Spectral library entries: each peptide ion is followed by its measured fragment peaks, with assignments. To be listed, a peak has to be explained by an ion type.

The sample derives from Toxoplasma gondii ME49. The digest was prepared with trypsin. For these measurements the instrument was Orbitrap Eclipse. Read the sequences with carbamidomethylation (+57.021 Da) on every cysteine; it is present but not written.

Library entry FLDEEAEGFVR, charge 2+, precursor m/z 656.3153
120.08 40 imm. F
175.12 7 y1
201.12 2 int. LD-CO
217.08 2 int. DE-CO
229.12 3 int. LD
233.16 44 a2
245.08 4 int. DE
257.16 1 y2-NH3
259.09 1 int. EE
261.16 9 b2
274.19 1 y2
330.13 1 int. EEA
356.11 1 int. DEE-H2O
358.16 1 int. LDE
374.12 3 int. DEE
376.19 8 b3
445.16 1 int. DEEA
461.25 1 y4-NH3
477.23 1 a4
478.28 16 y4
505.23 2 b4
607.32 12 y5
678.36 30 y6
789.39 3 y7-H2O
807.40 23 y7
918.43 4 y8-H2O
936.44 25 y8
1033.46 5 y9-H2O
1051.47 100 y9
1164.55 12 y10
Confidence in the match: confident, 99%

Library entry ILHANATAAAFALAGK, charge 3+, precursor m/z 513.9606
110.07 53 imm. H
120.08 76 imm. F
129.10 54 y1-H2O
130.09 18 y1-NH3
147.11 40 y1
199.18 100 a2
204.13 66 y2
227.18 62 b2
275.17 34 y3
290.15 35 int. AAF
352.20 21 b7-H2O²⁺
364.23 22 b3
388.26 26 y4
459.29 33 y5
606.36 39 y6
620.36 27 b6
677.40 69 y7
703.39 35 b7-H2O
748.43 50 y8
774.43 26 b8-H2O
792.44 24 b8
819.47 20 y9
Confidence in the match: confident, 99%